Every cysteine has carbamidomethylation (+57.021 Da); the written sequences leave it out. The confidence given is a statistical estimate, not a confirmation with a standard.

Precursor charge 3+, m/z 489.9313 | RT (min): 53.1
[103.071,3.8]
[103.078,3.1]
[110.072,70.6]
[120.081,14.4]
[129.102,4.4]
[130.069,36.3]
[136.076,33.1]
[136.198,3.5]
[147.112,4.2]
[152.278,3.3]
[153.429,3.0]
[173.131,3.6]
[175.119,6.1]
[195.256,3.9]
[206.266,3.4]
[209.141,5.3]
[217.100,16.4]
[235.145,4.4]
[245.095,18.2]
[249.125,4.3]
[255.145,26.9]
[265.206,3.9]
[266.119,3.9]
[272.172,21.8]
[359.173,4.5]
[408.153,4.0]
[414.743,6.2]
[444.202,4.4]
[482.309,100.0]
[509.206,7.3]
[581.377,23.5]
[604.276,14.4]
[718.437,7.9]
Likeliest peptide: (+26.02)-MSYTLQHVPIPR - 0.85
Mods: an acetaldehyde adduct on the N-terminus
Calculated mass: 1466.7704 Da
Bond coverage: 7 of 11
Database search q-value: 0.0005
Species: Homo sapiens
Precursor neutral mass: 1466.772 Da
Assignments:
[103.071,3.8] none
[103.078,3.1] none
[110.072,70.6] immonium H
[120.081,14.4] none
[129.102,4.4] none
[130.069,36.3] a1
[136.076,33.1] immonium Y
[136.198,3.5] none
[147.112,4.2] none
[152.278,3.3] none
[153.429,3.0] none
[173.131,3.6] none
[175.119,6.1] y1
[195.256,3.9] none
[206.266,3.4] none
[209.141,5.3] none
[217.100,16.4] a2
[235.145,4.4] none
[245.095,18.2] b2
[249.125,4.3] none
[255.145,26.9] y2-NH3
[265.206,3.9] none
[266.119,3.9] none
[272.172,21.8] y2
[359.173,4.5] none
[408.153,4.0] none
[414.743,6.2] none
[444.202,4.4] none
[482.309,100.0] y4
[509.206,7.3] b4
[581.377,23.5] y5
[604.276,14.4] b5-H2O
[718.437,7.9] y6

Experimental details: organism=Homo sapiens. Recorded for this sample: run type: fraction series; material: kidney cortex biopsy, pooled; fraction: gel slice 17. The digest was prepared with trypsin. Spectra were acquired on Q Exactive HF.